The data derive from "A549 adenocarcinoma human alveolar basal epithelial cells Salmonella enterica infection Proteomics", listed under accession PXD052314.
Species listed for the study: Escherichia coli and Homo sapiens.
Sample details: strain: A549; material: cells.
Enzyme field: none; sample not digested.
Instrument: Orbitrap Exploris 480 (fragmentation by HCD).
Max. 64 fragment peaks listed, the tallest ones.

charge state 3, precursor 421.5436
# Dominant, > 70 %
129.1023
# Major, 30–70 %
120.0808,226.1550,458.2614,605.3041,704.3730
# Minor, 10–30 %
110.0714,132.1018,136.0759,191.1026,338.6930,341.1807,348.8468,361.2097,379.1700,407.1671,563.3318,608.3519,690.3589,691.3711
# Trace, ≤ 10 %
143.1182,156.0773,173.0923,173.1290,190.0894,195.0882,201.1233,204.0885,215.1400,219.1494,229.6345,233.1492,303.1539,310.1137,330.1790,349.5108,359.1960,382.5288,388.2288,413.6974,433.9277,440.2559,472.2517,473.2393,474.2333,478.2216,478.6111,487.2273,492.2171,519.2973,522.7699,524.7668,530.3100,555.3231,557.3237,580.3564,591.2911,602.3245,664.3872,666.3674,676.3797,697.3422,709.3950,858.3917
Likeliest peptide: PDGHFGSKFVTA
How sure: 90%
Elemental formula: C58H83N15O17
Calculated monoisotopic mass: 1261.6091 Da
Precursor mass error: -0.1 ppm
Cleavages seen: 5 of 11
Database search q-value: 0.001
Source protein: Nuclear protein localization protein 4 homolog (NPLOC4, Q8TAT6)
Protein positions: 359-370
Protein's organism: Homo sapiens
Neutral mass: 1261.609 Da
Residues whose order the peaks leave open: P1-H4, G6-K8, T11-A12
Fragment matches:
- y2, 191.1026
- y7, 709.3950
- b4, 407.1671
- b4²⁺, 204.0885
- b8²⁺, 413.6974
- b9²⁺, 487.2273
- y2-H2O, 173.0923
- y7-H2O, 691.3711
- b9-H2O²⁺, 478.2216
- a4, 379.1700
- int DGH, 310.1137
- imm. H, 110.0714
- imm. F, 120.0808